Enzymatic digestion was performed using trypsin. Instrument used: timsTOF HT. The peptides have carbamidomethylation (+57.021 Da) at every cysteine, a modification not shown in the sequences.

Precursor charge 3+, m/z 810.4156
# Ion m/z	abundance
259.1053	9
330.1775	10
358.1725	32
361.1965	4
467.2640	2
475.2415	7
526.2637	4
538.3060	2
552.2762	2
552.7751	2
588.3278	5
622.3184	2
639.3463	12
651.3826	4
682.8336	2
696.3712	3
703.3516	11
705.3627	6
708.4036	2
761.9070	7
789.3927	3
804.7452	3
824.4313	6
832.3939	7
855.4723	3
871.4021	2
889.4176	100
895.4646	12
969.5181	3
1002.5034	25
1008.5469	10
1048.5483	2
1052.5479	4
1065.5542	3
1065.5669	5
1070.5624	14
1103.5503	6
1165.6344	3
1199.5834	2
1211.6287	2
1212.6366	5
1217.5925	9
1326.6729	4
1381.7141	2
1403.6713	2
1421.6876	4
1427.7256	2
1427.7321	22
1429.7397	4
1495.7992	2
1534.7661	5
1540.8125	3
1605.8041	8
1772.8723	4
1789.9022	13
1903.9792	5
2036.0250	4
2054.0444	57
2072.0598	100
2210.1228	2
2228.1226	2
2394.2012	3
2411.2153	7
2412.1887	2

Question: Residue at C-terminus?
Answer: That is arginine (R).

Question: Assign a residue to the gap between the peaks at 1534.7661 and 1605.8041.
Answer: That is a gap of 71.0380, so it matches alanine (A) (residue mass 71.0371).

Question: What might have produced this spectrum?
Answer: NSGVPALGQALGFNTIGEDLNWR, probability 0.99

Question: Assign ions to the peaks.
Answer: 2072.0598 is y19, 889.4176 is y7, 2054.0444 is y19-H2O, 358.1725 is b4, 1002.5034 is y8, 895.4646 is b10, 639.3463 is b7, 703.3516 is y5, 1008.5469 is b11, 330.1775 is a4, 259.1053 is b3, 1217.5925 is y10, 1605.8041 is y14, 832.3939 is y6, 475.2415 is y3, 1103.5503 is y9, 824.4313 is b9, 1212.6366 is b13, 1534.7661 is y13, 588.3278 is y4, 1065.5669 is b12, 1903.9792 is y17, 526.2637 is b6, 361.1965 is y2, 1772.8723 is y16-H2O, 1326.6729 is b14, 1421.6876 is y12, 1540.8125 is b16, 696.3712 is b8, 804.7452 is prec-NH3³⁺, 1403.6713 is y12-H2O, 1427.7256 is b15, 871.4021 is y7-H2O, 552.7751 is y9²⁺+i, 2210.1228 is y21-H2O, 622.3184 is b7-NH3, 2228.1226 is y21, 682.8336 is y11²⁺, 1048.5483 is b12-NH3, 552.2762 is y9²⁺, 1199.5834 is y10-H2O, 467.2640 is int PALGQ